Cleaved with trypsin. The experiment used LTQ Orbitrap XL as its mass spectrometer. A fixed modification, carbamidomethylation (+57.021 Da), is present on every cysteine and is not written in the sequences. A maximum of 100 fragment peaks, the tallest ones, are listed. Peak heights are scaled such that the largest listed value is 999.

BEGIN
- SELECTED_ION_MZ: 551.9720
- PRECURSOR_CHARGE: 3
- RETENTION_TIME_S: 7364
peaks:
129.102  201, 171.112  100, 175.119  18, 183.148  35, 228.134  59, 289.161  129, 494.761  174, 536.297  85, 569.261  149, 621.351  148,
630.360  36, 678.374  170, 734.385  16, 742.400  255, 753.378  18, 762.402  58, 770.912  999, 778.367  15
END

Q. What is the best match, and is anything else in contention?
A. IGGANGIGRLDIVENR
Confidence in the match: confident, 99%
Next best: n/a

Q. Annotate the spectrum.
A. y1 = 175.119 | y2 = 289.161 | y5 = 630.360 | y9++ = 536.297 | y11++ = 621.351 | y12++ = 678.374 | y14++ = 742.400 | y15++ = 770.912 | b2 = 171.112 | b3 = 228.134 | y15-NH3++ = 762.402

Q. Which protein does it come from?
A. Argininosuccinate synthase (argG, P59604), residues 251 to 266.

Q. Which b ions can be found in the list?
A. b2 and b3.

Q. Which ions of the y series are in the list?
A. y1, y2, y5, y9, y11, y12, y14 and y15.